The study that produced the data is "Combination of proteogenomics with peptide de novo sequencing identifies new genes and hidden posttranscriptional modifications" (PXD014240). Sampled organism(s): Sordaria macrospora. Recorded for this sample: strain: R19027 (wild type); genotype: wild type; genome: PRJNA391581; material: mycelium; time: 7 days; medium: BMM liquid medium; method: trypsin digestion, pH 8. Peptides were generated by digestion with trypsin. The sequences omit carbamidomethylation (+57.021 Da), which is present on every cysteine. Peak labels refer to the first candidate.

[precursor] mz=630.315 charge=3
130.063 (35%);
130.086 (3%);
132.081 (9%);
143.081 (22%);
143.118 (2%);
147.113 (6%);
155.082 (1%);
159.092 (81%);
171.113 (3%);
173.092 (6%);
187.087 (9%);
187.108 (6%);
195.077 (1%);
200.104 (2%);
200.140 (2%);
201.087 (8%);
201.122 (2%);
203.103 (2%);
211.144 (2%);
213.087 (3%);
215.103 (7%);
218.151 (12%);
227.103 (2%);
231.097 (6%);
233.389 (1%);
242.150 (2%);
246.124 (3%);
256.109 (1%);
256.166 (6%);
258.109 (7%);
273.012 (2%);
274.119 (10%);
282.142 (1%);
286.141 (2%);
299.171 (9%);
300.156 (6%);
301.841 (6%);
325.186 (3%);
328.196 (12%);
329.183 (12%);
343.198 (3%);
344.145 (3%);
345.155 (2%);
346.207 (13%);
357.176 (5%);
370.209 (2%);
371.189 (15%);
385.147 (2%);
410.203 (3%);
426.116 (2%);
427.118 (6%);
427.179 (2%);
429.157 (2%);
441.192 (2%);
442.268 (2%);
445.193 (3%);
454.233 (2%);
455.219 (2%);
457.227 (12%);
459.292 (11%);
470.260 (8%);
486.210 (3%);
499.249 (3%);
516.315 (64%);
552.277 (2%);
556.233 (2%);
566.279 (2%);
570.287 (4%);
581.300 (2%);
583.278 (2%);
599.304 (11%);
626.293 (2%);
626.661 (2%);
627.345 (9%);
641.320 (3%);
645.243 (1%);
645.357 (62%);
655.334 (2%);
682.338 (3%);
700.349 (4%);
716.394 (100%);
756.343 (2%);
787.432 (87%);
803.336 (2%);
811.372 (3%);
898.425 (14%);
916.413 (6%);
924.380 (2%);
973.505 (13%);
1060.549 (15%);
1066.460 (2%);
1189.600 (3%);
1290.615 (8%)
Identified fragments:
147.113: y1
218.151: y2
346.207: y3
459.292: y4
516.315: y5
645.357: y6
716.394: y7
787.432: y8
973.505: y9
1060.549: y10
1189.600: y11
1290.615: y12
143.081: b2
256.166: b3
371.189: b4
470.260: b5
599.304: b6
700.349: b7
916.413: b9
130.086: y1-NH3
200.140: y2-H2O
201.122: y2-NH3
328.196: y3-H2O
329.183: y3-NH3
442.268: y4-NH3
627.345: y6-H2O
581.300: b6-H2O
682.338: b7-H2O
811.372: b8-H2O
898.425: b9-H2O
343.198: a4
143.118: internal GL-CO
171.113: internal GL
173.092: internal AE-CO
187.108: internal DV-CO
200.104: internal QA
201.087: internal AE
203.103: internal ET-CO
213.087: internal ET-H2O
215.103: internal DV
231.097: internal ET
242.150: internal LQ
246.124: internal SW-CO
256.109: internal SW-H2O
258.109: internal AEG
274.119: internal SW
299.171: internal GLQ
300.156: internal ALD
344.145: internal DVE
345.155: internal SWA
370.209: internal GLQA
445.193: internal DVET
457.227: internal LDVE
159.092: imm W
Best hit: AALDVETESWAAEGLQAK
Certainty: 99%
Chemical formula: C82H129N21O30
Calculated mass: 1887.9214 Da
Intensity explained: 84%
Backbone bonds with an ion: 16 of 17
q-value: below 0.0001
Protein: UBC core domain-containing protein (SMACR_04345, A0A8S9A0L8)
Protein's organism: Sordaria macrospora
Measured neutral mass: 1887.923 Da
Order taken from the database: none